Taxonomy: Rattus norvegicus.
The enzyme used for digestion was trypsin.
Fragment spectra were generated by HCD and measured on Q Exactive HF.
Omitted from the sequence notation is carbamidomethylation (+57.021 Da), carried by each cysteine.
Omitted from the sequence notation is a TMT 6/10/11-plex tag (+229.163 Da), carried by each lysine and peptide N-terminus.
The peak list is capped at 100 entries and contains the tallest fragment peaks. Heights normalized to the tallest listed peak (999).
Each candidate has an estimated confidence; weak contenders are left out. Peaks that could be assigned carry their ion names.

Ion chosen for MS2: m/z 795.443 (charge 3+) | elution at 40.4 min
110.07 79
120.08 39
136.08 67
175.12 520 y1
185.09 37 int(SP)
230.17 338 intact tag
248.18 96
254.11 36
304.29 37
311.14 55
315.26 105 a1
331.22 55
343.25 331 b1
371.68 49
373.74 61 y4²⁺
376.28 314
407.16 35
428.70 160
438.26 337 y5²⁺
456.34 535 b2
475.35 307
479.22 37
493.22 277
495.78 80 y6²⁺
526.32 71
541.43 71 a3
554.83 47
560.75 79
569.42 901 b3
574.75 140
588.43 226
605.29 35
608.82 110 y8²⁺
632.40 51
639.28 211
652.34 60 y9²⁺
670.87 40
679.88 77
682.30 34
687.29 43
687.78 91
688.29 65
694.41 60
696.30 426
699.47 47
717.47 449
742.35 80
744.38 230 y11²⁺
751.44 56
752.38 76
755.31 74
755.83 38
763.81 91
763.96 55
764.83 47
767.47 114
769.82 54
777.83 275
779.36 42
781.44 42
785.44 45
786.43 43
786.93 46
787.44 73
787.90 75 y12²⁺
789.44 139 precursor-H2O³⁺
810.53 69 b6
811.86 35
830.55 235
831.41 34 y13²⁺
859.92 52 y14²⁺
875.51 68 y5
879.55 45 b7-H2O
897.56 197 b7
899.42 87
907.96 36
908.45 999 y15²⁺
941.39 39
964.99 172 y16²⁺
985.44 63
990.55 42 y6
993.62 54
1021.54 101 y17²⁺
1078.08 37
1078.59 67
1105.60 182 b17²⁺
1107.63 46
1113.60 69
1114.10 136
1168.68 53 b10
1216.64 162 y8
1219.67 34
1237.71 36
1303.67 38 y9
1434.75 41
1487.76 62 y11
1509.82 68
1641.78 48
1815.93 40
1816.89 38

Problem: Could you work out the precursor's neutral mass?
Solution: First m/z − 1.00728, then × 3: 2383.307 Da.

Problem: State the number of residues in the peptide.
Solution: A total of 18 residues.

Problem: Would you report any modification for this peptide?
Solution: Modifications to report: none.

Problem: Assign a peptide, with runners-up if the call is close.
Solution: LLLPGSSPSSPEDEVKDR (confidence 0.99)
Looks chimeric with: TNCHNEYENYIEIVK/3 at m/z 795.41, with 376.28 -> y1, 475.35 -> y2, 588.43 -> y3, 605.29 -> b3, 717.47 -> y4, 742.35 -> b4, 830.55 -> y5, 985.44 -> b6, 993.62 -> y6